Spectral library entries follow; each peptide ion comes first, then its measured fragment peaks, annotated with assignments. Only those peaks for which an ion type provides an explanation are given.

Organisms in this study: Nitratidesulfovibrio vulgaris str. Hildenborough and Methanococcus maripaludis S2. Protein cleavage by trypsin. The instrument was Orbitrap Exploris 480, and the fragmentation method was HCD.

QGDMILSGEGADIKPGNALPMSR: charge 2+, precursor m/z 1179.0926
175.120 5 y1
301.116 9 b3
304.097 3 internal GDM
415.130 9 b4-NH3
417.184 4 internal GDMI
432.156 11 b4
473.220 3 y4-NH3
490.246 35 y4
528.215 15 b5-NH3
545.241 11 b5
603.332 5 y5
641.300 10 b6-NH3
658.325 6 b6
674.369 4 y6
727.352 2 b7-H2O
728.335 5 b7-NH3
745.355 4 b7
806.916 2 y16(2+)
845.433 3 y8
850.428 5 y17(2+)
906.973 7 y18(2+)
913.406 2 b9-H2O
914.400 3 b9-NH3
931.423 4 b9
942.487 76 y9
963.513 3 y19(2+)
964.016 4 y19(2+) iso1
1029.037 8 y20(2+)
1029.536 13 y20(2+) iso1
1059.488 3 b11
1070.582 18 y10
1156.507 4 b12-H2O
1170.078 30 precursor-H2O(2+)
1170.579 100 precursor-NH3(2+)
1174.511 13 b12
1183.667 37 y11
1287.592 5 b13
1298.694 9 y12
1369.734 4 y13
1397.672 2 b14-H2O
1415.692 4 b14
1426.756 12 y14
1555.799 3 y15
1612.824 9 y16
1812.948 7 y18
Confidence: 0.99

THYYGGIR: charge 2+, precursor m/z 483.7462
110.072 11 imm(H)
136.076 3 imm(Y)
158.093 2 y1-NH3
175.120 6 y1
211.120 7 a2
221.104 3 b2-H2O
239.115 44 b2
273.135 3 internal HY-CO
301.131 3 internal HY
345.225 1 y3
384.165 2 b3-H2O
385.219 2 y4-NH3
402.179 11 b3
402.248 8 y4
433.221 27 y7(2+)
441.179 1 internal YYGG
474.742 2 precursor-H2O(2+)
548.285 2 y5-NH3
565.312 37 y5
711.350 4 y6-NH3
728.375 100 y6
865.434 1 y7
Confidence: 0.99